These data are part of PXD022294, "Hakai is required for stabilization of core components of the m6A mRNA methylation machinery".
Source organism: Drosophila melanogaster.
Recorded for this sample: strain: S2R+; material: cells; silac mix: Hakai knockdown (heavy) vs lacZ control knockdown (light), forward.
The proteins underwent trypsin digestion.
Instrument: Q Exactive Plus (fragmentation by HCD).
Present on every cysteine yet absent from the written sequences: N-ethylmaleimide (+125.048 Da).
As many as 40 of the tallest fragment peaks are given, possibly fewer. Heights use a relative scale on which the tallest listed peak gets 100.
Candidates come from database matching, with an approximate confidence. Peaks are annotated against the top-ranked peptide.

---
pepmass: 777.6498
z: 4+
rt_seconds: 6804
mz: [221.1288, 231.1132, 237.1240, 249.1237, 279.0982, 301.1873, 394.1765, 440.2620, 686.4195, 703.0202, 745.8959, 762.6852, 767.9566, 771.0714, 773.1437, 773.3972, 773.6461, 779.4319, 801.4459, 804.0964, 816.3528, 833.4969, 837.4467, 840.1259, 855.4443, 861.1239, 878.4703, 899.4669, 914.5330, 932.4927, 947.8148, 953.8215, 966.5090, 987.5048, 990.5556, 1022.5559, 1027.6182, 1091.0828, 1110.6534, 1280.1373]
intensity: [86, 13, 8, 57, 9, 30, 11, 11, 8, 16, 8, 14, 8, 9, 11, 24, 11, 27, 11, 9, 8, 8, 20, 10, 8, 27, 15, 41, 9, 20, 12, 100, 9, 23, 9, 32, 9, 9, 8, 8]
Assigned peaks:
221.1288,a2
231.1132,b2-H2O
249.1237,b2
279.0982,int(YD)
301.1873,y3
394.1765,b3-H2O
686.4195,y6
773.1437,p-H2O 4+
773.3972,p-NH3 4+
773.6461,p-NH3 4+ isotope
801.4459,y7
837.4467,y23 3+
861.1239,y24 3+
899.4669,y25 3+
914.5330,y8
953.8215,y26 3+
987.5048,y27 3+
990.5556,y19-CH4SO 2+
1022.5559,y19 2+
1027.6182,y9
1091.0828,y20 2+
Plausible peptides:
  FTYDATVEHPSELTALM[+15.9949]SALIDKKEPGK: 90%
PTMs: oxidation on M17
Formula: C138H219N33O46S
Monoisotopic mass: 3106.5533 Da
Precursor error: +5.4 ppm
Share of listed intensity explained: 72%
Bonds covered: 12 of 27
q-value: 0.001
Residues the ladder does not order: T6-E8, P10-A19, K23-E25, P26-K28